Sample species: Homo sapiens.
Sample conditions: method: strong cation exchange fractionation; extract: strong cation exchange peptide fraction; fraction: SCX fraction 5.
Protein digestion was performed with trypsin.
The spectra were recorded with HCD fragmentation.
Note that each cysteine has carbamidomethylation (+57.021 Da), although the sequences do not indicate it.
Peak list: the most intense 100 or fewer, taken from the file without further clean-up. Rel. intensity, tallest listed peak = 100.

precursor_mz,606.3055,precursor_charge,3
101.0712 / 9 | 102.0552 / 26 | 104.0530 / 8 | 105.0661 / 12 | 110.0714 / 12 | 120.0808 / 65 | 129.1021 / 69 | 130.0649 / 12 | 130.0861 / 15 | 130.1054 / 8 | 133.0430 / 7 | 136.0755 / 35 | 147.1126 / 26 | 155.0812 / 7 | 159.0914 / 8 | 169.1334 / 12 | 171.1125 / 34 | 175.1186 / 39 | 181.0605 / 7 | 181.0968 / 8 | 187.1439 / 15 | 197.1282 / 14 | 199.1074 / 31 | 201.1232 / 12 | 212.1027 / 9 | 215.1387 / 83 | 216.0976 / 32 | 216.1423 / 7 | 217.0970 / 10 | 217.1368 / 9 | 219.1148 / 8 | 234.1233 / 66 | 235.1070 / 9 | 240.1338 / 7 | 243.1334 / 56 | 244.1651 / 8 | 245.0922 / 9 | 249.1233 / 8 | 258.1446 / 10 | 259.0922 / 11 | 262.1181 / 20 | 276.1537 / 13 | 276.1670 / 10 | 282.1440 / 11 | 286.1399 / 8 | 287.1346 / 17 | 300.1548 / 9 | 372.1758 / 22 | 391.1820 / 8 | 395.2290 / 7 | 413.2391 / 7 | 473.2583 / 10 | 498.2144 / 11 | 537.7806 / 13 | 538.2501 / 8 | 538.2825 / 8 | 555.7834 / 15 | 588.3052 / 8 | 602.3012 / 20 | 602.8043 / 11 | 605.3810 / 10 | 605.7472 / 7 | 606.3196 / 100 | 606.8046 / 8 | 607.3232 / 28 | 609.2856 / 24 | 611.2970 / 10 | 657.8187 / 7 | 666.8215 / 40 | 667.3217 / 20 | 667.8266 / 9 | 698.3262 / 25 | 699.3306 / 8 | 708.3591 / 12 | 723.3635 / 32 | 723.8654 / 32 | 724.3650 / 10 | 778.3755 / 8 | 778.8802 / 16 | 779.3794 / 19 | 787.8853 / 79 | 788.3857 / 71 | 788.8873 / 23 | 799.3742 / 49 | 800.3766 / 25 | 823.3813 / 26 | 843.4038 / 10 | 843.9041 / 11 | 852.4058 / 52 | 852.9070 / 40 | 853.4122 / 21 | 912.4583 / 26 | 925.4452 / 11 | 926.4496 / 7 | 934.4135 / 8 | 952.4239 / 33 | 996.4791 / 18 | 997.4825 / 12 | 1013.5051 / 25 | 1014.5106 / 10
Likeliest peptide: IEELEEEIEAERATR
ID confidence: moderate
Could also be: IEELEEELEAERTAR [very weak]
Measured neutral mass: 1815.895 Da
Identified fragments, assuming the first:
102.0552: Imm-E
175.1186: y1
215.1387: a2
216.1423: a2 M+1
243.1334: b2
276.1670: y2
372.1758: b3
473.2583: y8 2+
537.7806: y9 2+
538.2825: y9 2+ M+1
602.3012: y10 2+
602.8043: y10 2+ M+1
657.8187: y11-H2O 2+
666.8215: y11 2+
667.3217: y11 2+ M+1
667.8266: y11 2+ M+2
723.3635: y12 2+
723.8654: y12 2+ M+1
724.3650: y12 2+ M+2
778.8802: y13-H2O 2+
779.3794: y13-NH3 2+
787.8853: y13 2+
788.3857: y13 2+ M+1
788.8873: y13 2+ M+2
843.4038: y14-H2O 2+
843.9041: y14-H2O 2+ M+1
852.4058: y14 2+
852.9070: y14 2+ M+1
853.4122: y14 2+ M+2